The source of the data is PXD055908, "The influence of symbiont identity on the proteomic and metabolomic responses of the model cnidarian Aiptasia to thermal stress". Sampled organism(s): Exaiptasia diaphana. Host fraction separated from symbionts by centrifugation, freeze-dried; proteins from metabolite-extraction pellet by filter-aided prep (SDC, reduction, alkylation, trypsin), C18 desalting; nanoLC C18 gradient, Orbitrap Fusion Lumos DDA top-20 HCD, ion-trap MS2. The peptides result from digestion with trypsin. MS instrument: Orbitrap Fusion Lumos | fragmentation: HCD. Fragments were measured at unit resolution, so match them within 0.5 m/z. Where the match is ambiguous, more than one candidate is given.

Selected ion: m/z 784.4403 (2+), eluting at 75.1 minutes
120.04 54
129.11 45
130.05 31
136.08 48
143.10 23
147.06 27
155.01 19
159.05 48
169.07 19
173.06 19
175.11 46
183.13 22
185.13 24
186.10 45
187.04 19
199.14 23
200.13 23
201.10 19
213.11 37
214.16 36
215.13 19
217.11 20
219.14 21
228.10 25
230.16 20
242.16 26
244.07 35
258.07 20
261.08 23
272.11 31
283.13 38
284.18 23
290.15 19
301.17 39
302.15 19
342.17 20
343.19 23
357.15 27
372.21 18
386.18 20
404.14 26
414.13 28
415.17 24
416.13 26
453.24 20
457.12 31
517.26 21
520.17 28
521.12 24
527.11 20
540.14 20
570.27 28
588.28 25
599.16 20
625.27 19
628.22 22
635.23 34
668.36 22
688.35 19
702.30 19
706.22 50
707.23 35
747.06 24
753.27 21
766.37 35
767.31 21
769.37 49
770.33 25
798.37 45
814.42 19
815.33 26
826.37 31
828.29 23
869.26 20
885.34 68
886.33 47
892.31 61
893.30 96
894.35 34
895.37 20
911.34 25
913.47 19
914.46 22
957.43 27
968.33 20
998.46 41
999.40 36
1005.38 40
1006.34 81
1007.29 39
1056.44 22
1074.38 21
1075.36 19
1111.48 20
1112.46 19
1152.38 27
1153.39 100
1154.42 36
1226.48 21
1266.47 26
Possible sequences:
#1 NVQDLISPLAIE[Carbamidomethyl]AK (possible, 40%)
Fragment assignments: 147.06: y1, 186.10: a2, 342.17: b3, 386.18: y3-H2O, 404.14: y3, 457.12: b4, 517.26: y4, 570.27: b5, 588.28: y5, 753.27: b7-NH3, 798.37: y7, 885.34: y8, 886.33: y8 isotope, 998.46: y9, 1111.48: y10, 1226.48: y11